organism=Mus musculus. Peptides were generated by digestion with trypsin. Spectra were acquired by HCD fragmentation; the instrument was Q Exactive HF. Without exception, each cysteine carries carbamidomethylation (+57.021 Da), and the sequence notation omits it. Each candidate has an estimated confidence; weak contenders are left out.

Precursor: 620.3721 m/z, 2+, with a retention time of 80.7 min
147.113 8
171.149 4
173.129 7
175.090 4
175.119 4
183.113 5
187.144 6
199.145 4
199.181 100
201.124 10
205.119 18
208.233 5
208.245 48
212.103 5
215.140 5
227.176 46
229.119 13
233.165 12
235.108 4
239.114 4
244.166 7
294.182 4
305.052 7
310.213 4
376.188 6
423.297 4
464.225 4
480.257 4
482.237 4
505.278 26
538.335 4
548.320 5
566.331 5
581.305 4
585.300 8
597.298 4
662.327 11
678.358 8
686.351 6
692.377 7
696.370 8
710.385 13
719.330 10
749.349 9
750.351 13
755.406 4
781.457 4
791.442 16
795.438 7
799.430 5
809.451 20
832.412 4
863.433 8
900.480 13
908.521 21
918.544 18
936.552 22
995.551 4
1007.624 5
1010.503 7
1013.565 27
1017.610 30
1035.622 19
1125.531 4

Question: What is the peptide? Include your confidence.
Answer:
1) LILTLTHGSVVS (prob. 0.99)

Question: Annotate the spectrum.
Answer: {"VV-CO internal": 171.149, "LT-CO internal": 187.144, "VV internal": 199.145, "a2": 199.181, "y2": 205.119, "LT internal": 215.140, "b2": 227.176, "TH internal": 239.114, "b4-H2O": 423.297, "y6": 585.300, "y7": 686.351, "y8": 799.430, "y9": 900.480, "b9-H2O": 918.544, "b9": 936.552, "y10-H2O": 995.551, "a10": 1007.624, "y10": 1013.565, "b10-H2O": 1017.610, "b10": 1035.622}

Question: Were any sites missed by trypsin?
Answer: No.

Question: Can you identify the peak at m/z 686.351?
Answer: m/z 686.351: y7, the last 7 residues (THGSVVS), charge 1+.